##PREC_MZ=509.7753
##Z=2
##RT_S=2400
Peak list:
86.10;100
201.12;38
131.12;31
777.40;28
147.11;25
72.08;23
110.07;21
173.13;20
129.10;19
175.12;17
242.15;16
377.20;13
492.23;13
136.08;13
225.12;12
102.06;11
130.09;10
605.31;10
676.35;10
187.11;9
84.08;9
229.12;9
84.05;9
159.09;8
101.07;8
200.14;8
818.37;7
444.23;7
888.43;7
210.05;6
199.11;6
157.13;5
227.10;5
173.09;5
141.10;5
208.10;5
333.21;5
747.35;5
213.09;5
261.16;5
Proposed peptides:
1) LQTALDTEK, probability 0.99
Molecular formula: C43H75N11O17 | Calculated monoisotopic mass: 1017.5342 Da | Share of listed intensity explained: 63% | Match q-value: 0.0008 | Protein match: SAP domain-containing ribonucleoprotein (ccar-1, A0A0S4XR43) | Location: 683-691 | Measured neutral mass: 1017.536 Da
Fragment matches: imm. L/I (86.10); internal LD-CO (201.12); y(7)+ (777.40); y(1)+ (147.11); y(1)-H2O+ (129.10); b(2)+ (242.15); y(3)+ (377.20); y(4)+ (492.23); b(2)-NH3+ (225.12); imm. E (102.06); y(1)-NH3+ (130.09); y(5)+ (605.31); y(6)+ (676.35); imm. K-NH3 (84.08); internal LD (229.12); imm. E-H2O (84.05); imm. Q (101.07); y(8)-H2O++ (444.23); y(8)-NH3+ (888.43); internal TA (173.09)

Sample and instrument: The study covers Caenorhabditis elegans and Homo sapiens. Enzyme: trypsin. Instrument and fragmentation method: Q Exactive HF, HCD.